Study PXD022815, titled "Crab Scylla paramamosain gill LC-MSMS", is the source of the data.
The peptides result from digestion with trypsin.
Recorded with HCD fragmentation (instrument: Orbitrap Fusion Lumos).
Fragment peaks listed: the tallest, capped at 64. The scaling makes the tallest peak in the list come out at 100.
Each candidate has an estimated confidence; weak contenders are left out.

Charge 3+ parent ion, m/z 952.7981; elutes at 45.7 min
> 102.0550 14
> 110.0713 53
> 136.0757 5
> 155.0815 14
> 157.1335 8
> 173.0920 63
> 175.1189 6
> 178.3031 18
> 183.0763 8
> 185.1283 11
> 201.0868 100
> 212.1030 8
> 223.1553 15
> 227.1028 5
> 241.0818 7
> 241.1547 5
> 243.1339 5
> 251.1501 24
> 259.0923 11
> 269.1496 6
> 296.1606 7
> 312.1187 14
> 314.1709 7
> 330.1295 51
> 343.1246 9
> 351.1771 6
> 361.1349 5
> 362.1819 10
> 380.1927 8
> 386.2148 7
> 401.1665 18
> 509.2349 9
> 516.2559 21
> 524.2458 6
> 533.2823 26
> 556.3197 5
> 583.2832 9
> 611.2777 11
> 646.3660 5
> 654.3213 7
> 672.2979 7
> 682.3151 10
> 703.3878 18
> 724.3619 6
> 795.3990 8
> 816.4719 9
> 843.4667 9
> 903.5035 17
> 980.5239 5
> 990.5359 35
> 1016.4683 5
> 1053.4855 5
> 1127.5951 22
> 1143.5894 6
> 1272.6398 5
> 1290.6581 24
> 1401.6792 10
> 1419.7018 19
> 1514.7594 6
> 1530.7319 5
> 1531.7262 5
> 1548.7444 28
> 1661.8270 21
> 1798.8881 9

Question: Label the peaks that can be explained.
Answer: 533.2823: y4, 646.3660: y5 +L, 703.3878: y6 +G, 816.4719: y7 +L, 903.5035: y8 +S, 990.5359: y9 +S, 1127.5951: y10 +H, 1290.6581: y11 +Y, 1419.7018: y12 +E, 1548.7444: y13 +E, 1661.8270: y14 +L, 1798.8881: y15 +H, 201.0868: b2 +AE, 330.1295: b3 +E, 401.1665: b4 +A, 516.2559: y4-NH3, 1272.6398: y11-H2O, 1401.6792: y12-H2O, 1530.7319: y13-H2O, 1531.7262: y13-NH3, 183.0763: b2-H2O, 312.1187: b3-H2O, 173.0920: a2, 157.1335: int. AL-CO, 185.1283: int. AL, 212.1030: int. PN, 223.1553: int. LH-CO, 241.0818: int. EE-H2O, 243.1339: int. EL, 251.1501: int. LH, 259.0923: int. EE, 296.1606: int. EAL-H2O, 314.1709: int. EAL, 361.1349: int. SGSE, 362.1819: int. ELH-H2O, 380.1927: int. ELH, 509.2349: int. HLEE, 102.0550: imm E, 110.0713: imm H, 136.0757: imm Y

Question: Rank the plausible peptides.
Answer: AEEALASGSELHLEEYHSSLGLPNRF
Probability correct: 99%

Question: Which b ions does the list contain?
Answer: b2, b3 and b4.

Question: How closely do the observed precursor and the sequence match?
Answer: theoretical_mz=952.7981; error=0.0 ppm.

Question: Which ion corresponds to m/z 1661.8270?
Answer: The ion at m/z 1661.8270 is y14, corresponding to the last 14 residues (LEEYHSSLGLPNRF), charge 1+.